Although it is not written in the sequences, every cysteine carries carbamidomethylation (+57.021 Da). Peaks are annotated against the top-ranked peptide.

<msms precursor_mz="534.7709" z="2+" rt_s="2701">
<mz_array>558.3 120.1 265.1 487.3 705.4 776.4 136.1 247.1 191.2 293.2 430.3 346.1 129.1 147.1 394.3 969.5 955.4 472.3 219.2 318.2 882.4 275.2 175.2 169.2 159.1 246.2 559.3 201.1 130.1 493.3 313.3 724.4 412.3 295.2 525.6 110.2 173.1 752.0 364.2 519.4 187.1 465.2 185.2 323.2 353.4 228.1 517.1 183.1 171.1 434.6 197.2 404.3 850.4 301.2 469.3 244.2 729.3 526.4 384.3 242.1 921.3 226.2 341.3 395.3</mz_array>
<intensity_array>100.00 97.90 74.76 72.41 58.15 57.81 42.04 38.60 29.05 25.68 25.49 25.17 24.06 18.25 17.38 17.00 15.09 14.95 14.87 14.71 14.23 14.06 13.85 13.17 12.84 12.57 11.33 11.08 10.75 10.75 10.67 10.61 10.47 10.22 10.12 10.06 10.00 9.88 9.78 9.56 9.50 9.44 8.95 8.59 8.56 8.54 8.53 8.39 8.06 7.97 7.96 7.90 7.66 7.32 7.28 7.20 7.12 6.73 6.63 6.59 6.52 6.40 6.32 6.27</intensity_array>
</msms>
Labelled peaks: {"Imm-F": 120.1, "y1-H2O": 129.1, "Imm-Y": 136.1, "y1": 147.1, "y2-H2O": 228.1, "y5^2": 244.2, "y2": 246.2, "a2": 265.1, "b2-H2O": 275.2, "b2": 293.2, "b3-H2O": 346.1, "y7^2": 353.4, "b3": 364.2, "y4-H2O": 412.3, "y4": 430.3, "y5-H2O": 469.3, "y5": 487.3, "b4-H2O": 493.3, "p-H2O^2": 525.6, "y6": 558.3, "y6+i": 559.3, "y7": 705.4, "y8": 776.4}
Proposed sequence: EYAFAGPSVK
Estimated probability: 99%
PTMs: none; Molecular formula: C50H73N11O15; Calculated monoisotopic mass: 1067.5288 Da; Precursor error: -1.4 ppm; Bonds covered: 7 of 9; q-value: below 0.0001; Precursor neutral mass: 1067.527 Da; Residues the ladder does not order: E1-Y2, P7-S8

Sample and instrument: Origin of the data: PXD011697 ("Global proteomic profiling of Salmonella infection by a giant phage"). The sample was obtained from Salmonella phage SPN3US. Enzyme used for proteolysis: trypsin. Run on Orbitrap Fusion Lumos. The fragment scans are low resolution (about ±0.5 m/z).